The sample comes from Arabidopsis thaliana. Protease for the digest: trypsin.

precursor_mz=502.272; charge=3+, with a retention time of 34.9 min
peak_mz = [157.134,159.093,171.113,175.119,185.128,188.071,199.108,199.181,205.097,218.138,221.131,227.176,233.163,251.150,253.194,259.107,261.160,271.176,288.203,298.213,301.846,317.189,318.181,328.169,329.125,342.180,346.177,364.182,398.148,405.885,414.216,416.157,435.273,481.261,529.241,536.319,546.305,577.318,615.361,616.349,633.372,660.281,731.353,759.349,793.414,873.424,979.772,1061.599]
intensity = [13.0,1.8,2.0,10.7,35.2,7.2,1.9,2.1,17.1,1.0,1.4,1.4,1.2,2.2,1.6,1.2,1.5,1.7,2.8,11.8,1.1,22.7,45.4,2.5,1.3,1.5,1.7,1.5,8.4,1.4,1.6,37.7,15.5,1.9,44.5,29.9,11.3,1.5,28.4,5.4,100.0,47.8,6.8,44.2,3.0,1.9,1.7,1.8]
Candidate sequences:
  DYHLMVLPTFLR	secure, 99%
Formula: C71H109N17O17S
Theoretical neutral mass: 1503.7908 Da
Intensity explained: 71%
Backbone bonds with an ion: 9 of 11
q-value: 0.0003
Observed mass: 1503.794 Da
Order not fixed by the main ion series: D1-H3
Annotation: 171.113 (int PT-28), 175.119 (y1), 199.108 (int PT), 218.138 (y3^2+), 233.163 (int FL-28), 251.150 (int HL), 261.160 (int FL), 271.176 (y2-17), 288.203 (y2), 317.189 (y5^2+), 346.177 (int PTF), 398.148 (b3-18), 414.216 (int YHL), 416.157 (b3), 435.273 (y3), 481.261 (int HLMV), 529.241 (b4), 536.319 (y4), 615.361 (y5-18), 616.349 (y5-17), 633.372 (y5), 660.281 (b5), 731.353 (a6), 759.349 (b6)